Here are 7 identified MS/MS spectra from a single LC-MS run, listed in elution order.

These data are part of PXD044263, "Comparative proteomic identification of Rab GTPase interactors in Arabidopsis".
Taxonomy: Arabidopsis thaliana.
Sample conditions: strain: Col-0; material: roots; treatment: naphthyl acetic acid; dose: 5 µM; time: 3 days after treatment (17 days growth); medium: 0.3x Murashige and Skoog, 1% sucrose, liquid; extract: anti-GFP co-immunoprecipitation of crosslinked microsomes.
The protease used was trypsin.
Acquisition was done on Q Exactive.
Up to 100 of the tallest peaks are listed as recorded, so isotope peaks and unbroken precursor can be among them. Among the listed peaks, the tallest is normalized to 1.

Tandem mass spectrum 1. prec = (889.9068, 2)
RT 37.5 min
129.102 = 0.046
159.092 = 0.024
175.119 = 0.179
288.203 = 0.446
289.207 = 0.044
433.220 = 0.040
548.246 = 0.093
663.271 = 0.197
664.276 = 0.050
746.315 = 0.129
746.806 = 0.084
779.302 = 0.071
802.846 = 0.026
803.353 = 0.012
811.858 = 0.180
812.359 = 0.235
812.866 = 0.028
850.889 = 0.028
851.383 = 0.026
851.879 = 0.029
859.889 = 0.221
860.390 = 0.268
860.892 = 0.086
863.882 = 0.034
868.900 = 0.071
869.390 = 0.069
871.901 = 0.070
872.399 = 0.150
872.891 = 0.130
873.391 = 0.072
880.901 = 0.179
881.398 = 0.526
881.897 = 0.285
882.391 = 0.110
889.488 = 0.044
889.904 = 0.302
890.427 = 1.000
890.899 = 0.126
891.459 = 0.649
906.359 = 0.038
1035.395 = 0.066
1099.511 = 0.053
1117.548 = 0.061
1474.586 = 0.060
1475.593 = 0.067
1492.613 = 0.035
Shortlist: {"[Acetyl]-SFRDDNEEARNDLR": "99%"}
Peak annotations: 881.398: precursor-NH3++, 288.203: y2, 889.904: precursor++, 881.897: precursor-NH3++ isotope, 663.271: b5, 880.901: precursor-H2O++, 175.119: y1, 746.315: b12++, 882.391: precursor-NH3++ 2nd isotope, 548.246: b4, 1475.593: b12-NH3 isotope, 1035.395: b8, 1474.586: b12-NH3, 1099.511: y9-NH3, 664.276: b5 isotope, 289.207: y2 isotope, 433.220: b3, 906.359: b7, 802.846: b13++, 803.353: b13++ isotope

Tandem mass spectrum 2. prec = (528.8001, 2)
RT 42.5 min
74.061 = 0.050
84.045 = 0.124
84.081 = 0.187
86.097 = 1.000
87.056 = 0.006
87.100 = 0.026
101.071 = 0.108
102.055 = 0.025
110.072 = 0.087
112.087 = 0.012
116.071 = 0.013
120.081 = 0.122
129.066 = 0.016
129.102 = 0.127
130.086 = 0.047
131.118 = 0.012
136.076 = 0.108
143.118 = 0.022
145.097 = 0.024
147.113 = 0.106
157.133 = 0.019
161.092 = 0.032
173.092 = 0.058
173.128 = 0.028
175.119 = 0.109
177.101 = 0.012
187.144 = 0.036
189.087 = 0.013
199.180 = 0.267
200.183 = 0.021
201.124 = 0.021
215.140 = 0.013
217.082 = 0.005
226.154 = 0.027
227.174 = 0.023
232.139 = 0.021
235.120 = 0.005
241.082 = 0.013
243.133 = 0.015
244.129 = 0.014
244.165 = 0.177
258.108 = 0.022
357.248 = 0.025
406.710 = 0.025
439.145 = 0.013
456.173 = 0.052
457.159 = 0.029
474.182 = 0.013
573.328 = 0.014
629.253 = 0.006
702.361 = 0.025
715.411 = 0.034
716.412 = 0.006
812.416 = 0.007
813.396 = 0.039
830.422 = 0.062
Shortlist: {"LIQETDLPK": "99%"}
Peak annotations: 86.097: immonium L/I, 199.180: a2, 84.081: immonium K-NH3, 244.165: y2, 129.102: y1-H2O, 84.045: immonium E-H2O, 101.071: immonium Q, 147.113: y1, 830.422: y7, 74.061: immonium T, 130.086: y1-NH3, 813.396: y7-NH3, 226.154: y2-H2O, 87.100: immonium L/I isotope, 102.055: immonium E, 406.710: y7-H2O++, 702.361: y6, 357.248: y3, 227.174: b2, 258.108: int QE, 200.183: a2 isotope, 573.328: y5, 474.182: int QETD, 189.087: int TD-CO, 812.416: y7-H2O, 217.082: int TD

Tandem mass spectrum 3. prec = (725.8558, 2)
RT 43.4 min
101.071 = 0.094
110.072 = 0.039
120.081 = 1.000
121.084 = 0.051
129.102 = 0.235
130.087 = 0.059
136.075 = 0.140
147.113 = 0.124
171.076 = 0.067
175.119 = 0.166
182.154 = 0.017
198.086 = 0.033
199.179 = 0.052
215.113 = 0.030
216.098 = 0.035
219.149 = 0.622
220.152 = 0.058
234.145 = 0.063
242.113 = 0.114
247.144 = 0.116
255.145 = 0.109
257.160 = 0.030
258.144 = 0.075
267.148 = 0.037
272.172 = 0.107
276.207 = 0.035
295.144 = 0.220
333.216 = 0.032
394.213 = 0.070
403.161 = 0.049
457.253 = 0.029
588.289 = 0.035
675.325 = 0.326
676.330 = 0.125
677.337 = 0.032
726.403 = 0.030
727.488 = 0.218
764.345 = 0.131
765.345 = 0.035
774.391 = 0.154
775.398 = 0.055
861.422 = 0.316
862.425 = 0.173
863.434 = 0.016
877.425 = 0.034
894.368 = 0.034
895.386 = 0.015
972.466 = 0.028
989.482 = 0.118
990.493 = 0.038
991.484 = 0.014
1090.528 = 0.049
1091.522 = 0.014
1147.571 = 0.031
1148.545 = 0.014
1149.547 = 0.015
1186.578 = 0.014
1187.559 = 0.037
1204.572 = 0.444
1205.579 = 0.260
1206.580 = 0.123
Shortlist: {"FVGGTQSVSMNAPR": "99%"}
Peak annotations: 120.081: immonium F, 219.149: a2, 1204.572: y12, 675.325: y6, 861.422: y8, 1205.579: y12 isotope, 862.425: y8 isotope, 175.119: y1, 774.391: y7, 676.330: y6 isotope, 1206.580: y12 2nd isotope, 989.482: y9, 247.144: b2, 255.145: y2-NH3, 272.172: y2, 101.071: immonium Q, 220.152: a2 isotope, 775.398: y7 isotope, 121.084: immonium F isotope, 1090.528: y10, 990.493: y9 isotope, 588.289: y5, 216.098: int QS, 198.086: int QS-H2O, 677.337: y6 2nd isotope, 457.253: y4, 863.434: y8 2nd isotope, 1091.522: y10 isotope

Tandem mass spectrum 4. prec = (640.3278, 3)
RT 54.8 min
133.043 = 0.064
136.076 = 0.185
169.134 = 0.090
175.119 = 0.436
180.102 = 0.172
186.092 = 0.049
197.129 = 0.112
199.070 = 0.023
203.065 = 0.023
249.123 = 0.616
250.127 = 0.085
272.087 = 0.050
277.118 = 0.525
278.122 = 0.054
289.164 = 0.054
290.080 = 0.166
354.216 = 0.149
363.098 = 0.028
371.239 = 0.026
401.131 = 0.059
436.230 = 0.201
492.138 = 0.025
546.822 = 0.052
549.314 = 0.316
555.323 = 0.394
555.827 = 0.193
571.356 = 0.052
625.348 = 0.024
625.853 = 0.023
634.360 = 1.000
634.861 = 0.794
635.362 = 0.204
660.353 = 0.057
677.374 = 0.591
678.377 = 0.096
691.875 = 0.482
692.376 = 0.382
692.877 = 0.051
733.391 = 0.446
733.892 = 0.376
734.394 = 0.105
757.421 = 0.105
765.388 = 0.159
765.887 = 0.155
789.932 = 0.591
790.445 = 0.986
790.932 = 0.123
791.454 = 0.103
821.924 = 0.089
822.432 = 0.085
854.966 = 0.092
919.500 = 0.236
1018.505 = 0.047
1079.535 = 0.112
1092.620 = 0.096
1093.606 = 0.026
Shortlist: {"FELM[Oxidation]DGTPVRGESIPVR": "99%"}
Peak annotations: 634.360: y12++, 634.861: y12++ isotope, 249.123: a2, 789.932: y15-CH4SO++, 277.118: b2, 691.875: y13++, 733.391: y14-CH4SO++, 175.119: y1, 555.323: y10++, 692.376: y13++ isotope, 733.892: y14-CH4SO++ isotope, 635.362: y12++ 2nd isotope, 555.827: y10++ isotope, 765.388: y14++, 765.887: y14++ isotope, 354.216: y3-NH3, 197.129: int PV, 757.421: y7, 734.394: y14-CH4SO++ 2nd isotope, 1092.620: y10-NH3, 169.134: int PV-CO, 821.924: y15++, 250.127: a2 isotope, 822.432: y15++ isotope, 278.122: b2 isotope, 571.356: y5, 692.877: y13++ 2nd isotope, 371.239: y3, 625.348: y12-H2O++, 625.853: y12-H2O++ isotope
Another precursor seems to contribute: SDC[Carbamidomethyl]EIQLFNR, 2+, precursor 641.30. Ions: 203.065: b2, 289.164: y2, 363.098: b3, 436.230: y3, 492.138: b4, 549.314: y4, 677.374: y5, 919.500: y7, 1079.535: y8

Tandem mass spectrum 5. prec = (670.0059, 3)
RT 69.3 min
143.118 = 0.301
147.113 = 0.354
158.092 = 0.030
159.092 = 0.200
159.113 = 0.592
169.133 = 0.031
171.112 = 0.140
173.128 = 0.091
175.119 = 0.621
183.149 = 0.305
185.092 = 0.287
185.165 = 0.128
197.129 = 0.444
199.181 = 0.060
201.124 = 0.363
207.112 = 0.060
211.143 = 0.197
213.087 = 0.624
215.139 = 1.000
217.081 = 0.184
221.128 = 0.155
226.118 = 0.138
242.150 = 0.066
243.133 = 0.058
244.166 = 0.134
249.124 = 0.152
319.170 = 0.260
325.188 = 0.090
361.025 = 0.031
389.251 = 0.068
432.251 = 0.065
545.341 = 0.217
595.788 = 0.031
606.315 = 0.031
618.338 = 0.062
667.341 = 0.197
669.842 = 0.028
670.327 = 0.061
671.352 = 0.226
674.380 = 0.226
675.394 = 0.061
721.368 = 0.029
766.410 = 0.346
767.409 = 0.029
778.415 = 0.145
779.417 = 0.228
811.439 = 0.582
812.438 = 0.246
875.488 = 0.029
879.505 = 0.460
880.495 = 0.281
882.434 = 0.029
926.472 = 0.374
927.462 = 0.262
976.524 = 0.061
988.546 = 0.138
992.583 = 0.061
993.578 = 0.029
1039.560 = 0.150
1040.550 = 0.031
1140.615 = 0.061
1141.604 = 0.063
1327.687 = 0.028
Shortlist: {"EIPDINDATLDHELLSGR": "99%"}
Peak annotations: 215.139: a2, 175.119: y1, 811.439: y7, 926.472: y8, 319.170: y3, 812.438: y7 isotope, 674.380: y6, 545.341: y5, 1039.560: y9, 432.251: y4, 1140.615: y10, 243.133: b2, 606.315: y11++, 158.092: y1-NH3

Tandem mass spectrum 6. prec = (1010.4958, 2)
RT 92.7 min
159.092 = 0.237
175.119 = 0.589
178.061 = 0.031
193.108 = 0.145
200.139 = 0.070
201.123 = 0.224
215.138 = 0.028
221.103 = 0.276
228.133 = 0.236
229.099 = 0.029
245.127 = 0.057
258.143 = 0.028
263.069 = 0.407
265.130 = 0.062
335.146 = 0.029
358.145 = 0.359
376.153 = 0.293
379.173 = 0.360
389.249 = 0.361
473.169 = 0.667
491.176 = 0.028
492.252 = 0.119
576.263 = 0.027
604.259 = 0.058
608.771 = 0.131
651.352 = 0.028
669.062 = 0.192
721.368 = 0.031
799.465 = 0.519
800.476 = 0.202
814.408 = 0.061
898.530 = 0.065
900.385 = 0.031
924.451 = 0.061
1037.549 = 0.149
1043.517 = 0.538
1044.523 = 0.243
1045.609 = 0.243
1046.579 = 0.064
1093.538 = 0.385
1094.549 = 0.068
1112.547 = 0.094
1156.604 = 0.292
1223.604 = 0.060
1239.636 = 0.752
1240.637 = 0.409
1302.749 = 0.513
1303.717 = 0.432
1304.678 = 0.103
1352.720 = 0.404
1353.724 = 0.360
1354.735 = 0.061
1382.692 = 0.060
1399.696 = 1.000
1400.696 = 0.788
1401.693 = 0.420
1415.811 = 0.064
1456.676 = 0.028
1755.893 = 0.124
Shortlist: {"EVM[Oxidation]DLIM[Oxidation]ITQYFDTIR": "99%"}
Peak annotations: 1399.696: y11-NH3, 1400.696: y11-NH3 isotope, 1239.636: y10-CH4SO, 473.169: b4-H2O, 175.119: y1, 1043.517: y8, 1401.693: y11-NH3 2nd isotope, 1240.637: y10-CH4SO isotope, 263.069: int M[Oxidation]D, 1352.720: y11-CH4SO, 389.249: y3, 1353.724: y11-CH4SO isotope, 358.145: b3-H2O, 376.153: b3, 1156.604: y9, 1044.523: y8 isotope, 201.123: a2, 1354.735: y11-CH4SO 2nd isotope, 924.451: y7-H2O, 814.408: y6, 604.259: b5, 215.138: int IT, 491.176: b4, 651.352: y5

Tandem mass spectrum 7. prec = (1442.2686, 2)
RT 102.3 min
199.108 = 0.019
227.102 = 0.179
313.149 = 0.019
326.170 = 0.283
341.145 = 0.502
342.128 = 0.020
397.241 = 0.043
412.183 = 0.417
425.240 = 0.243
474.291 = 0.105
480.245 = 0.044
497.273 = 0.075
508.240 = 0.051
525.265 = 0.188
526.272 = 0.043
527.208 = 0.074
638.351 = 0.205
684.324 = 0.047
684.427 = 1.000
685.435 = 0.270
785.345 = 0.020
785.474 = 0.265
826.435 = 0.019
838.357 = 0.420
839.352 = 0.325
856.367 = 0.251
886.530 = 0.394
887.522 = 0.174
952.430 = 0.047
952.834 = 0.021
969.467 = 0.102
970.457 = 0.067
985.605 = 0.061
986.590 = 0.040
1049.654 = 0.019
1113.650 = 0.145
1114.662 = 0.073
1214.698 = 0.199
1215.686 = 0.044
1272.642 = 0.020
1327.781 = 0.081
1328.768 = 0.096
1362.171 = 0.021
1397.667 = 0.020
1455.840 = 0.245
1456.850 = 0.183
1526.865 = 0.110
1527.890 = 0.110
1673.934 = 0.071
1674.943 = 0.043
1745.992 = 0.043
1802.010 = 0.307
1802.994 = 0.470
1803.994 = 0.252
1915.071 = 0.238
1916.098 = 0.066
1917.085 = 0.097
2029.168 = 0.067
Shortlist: {"ELSDPENALIGAFAGALTGAVTTPLDVIK": "99%"}
Peak annotations: 684.427: y6, 341.145: int PEN, 838.357: b8-H2O, 412.183: int PENA, 886.530: y8, 1802.010: y19, 326.170: int PLD, 685.435: y6 isotope, 785.474: y7, 856.367: b8, 1455.840: y15, 425.240: int PLDV, 1915.071: y20, 638.351: int PENALI, 1214.698: y12, 525.265: int PENAL, 1456.850: y15 isotope, 227.102: int PE, 1113.650: y11, 1526.865: y16, 474.291: y4, 969.467: b9, 1327.781: y13, 1114.662: y11 isotope, 1673.934: y17, 985.605: y9, 952.430: b9-NH3, 526.272: int PENAL isotope, 1674.943: y17 isotope, 342.128: int DPE, 785.345: b7, 199.108: int TP